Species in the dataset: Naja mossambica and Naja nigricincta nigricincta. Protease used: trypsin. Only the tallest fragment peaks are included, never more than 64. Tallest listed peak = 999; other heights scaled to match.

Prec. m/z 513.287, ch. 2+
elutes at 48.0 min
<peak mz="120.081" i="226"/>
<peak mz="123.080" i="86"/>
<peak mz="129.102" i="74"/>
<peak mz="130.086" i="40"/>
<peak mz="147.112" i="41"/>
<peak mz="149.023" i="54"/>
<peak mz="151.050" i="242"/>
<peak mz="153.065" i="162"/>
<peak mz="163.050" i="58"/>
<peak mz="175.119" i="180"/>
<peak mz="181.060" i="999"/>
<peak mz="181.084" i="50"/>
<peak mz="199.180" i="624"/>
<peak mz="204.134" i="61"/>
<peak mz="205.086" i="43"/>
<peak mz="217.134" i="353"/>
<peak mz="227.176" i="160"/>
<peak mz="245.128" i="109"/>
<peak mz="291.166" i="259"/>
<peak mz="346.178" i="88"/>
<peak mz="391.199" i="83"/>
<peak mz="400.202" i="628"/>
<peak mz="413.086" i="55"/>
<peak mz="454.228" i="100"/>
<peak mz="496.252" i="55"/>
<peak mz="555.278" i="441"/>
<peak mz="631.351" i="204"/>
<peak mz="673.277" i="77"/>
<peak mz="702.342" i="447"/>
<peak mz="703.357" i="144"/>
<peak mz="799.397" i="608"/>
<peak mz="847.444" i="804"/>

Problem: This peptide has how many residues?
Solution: 9 amino acid residues.

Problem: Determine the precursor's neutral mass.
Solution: Neutral mass: 1024.559 Da; formula: (m/z − 1.00728) × 2.

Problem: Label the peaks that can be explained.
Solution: {"imm. F": 120.08, "y1-H2O": 129.10, "y1-NH3": 130.09, "y1": 147.11, "a2": 199.18, "y2": 204.13, "int PF-CO": 217.13, "b2": 227.18, "int PF": 245.13, "y3": 291.17, "int PFT": 346.18, "y7-H2O(2+)": 391.20, "y7(2+)": 400.20, "y4": 454.23, "y5": 555.28, "y6": 702.34, "y7": 799.40}

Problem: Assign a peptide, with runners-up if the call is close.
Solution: LLPFTYSGK
Confidence: 0.99